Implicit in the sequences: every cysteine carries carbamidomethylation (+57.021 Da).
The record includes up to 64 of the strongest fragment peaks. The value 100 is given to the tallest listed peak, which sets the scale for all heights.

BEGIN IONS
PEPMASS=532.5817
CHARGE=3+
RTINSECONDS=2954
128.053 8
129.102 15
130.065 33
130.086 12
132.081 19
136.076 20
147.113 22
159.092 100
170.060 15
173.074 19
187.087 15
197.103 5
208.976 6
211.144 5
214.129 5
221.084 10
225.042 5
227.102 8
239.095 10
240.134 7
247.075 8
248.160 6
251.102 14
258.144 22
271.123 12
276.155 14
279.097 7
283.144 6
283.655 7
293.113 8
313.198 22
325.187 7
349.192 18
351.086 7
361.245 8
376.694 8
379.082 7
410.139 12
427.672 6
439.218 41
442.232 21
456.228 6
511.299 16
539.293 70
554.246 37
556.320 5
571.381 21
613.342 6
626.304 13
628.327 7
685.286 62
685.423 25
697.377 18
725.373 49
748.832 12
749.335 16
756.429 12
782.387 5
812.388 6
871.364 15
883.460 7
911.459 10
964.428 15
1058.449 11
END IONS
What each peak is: 147.11 [y1] | 276.16 [y2] | 439.22 [y3] | 554.25 [y4] | 685.29 [y5] | 871.36 [y6] | 748.83 [y11^2] | 313.20 [b3] | 539.29 [b5] | 725.37 [b6] | 911.46 [b7] | 456.23 [b7^2] | 130.09 [y1-17] | 258.14 [y2-18] | 427.67 [y6-17^2] | 129.10 [a2] | 511.30 [a5] | 697.38 [a6] | 883.46 [a7] | 214.13 [int GR] | 227.10 [int PE] | 247.08 [int MD] | 251.10 [int DY-28] | 279.10 [int DY] | 293.11 [int YQ(deam)] | 410.14 [int MDY] | 136.08 [immonium Y] | 159.09 [immonium W] | 749.34 [y11^2 iso1]
Likeliest peptide: VGRPEWWMDYQ(deam)K
Probability: 99%
Chemical formula: C74H102N18O20S | Protein: Proenkephalin-A (PENK, P01210) | Position in protein: 217-228 | Protein's organism: Homo sapiens | Measured neutral mass: 1594.723 Da | Order not shown by the fragments: G2-R3, P4-E5

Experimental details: Sample origin: Homo sapiens. Protein cleavage by trypsin. Ion dissociation was performed by HCD.